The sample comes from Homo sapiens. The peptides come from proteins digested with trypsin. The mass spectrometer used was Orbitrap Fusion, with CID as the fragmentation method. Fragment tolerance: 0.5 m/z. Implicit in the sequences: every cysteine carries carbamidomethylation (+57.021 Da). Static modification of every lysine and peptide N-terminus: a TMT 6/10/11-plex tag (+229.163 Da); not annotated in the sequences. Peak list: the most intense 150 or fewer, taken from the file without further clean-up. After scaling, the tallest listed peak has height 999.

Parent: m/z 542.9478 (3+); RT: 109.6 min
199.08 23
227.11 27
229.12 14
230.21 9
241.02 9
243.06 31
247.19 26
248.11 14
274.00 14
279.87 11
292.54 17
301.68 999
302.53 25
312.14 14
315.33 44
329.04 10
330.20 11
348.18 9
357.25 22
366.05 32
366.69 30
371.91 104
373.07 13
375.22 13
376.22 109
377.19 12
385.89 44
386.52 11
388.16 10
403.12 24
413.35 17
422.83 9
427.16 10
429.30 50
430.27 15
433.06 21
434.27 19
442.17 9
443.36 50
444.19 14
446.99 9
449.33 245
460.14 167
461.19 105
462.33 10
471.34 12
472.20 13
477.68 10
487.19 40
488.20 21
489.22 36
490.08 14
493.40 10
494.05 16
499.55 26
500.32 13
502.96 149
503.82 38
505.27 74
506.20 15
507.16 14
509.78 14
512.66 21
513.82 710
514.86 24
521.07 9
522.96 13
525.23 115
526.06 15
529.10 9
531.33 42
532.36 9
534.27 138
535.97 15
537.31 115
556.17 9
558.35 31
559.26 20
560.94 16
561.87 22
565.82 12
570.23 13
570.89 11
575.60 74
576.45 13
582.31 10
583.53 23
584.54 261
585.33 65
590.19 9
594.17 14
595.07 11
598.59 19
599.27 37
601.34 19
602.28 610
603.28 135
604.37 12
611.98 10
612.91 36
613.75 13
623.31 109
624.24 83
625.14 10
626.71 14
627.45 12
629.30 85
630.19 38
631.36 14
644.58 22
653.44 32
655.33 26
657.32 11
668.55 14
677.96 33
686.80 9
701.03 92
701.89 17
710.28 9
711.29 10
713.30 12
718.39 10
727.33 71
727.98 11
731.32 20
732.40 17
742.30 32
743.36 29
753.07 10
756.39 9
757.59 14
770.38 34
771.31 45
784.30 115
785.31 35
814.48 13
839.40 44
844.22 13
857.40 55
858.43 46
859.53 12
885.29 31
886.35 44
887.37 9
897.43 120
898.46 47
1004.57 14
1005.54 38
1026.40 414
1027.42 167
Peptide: AQEALDFYGEVR (99%)
Chemical formula: C70[13C]4H112N17[15N]O23 | Theoretical neutral mass: 1625.8252 Da | Cleavages seen: 7 of 11 | From protein: Phosphatidylinositol 3,4,5-trisphosphate 3-phosphatase and dual-specificity protein phosphatase PTEN (PTEN, P60484) | Position in protein: 148-159 | Species: Homo sapiens | Neutral mass: 1625.822 Da | Stretches of unproven order: A1-E3, E10-R12
Fragment ions:
mz,ion
371.91,b5(2+)
403.12,y3
460.14,y4
502.96,b7(2+)
537.31,parent-18(3+)
558.35,b3
584.54,b8(2+)
623.31,y5
629.30,b4
630.19,b4 M+1
742.30,b5
770.38,y6
857.40,b6
885.29,y7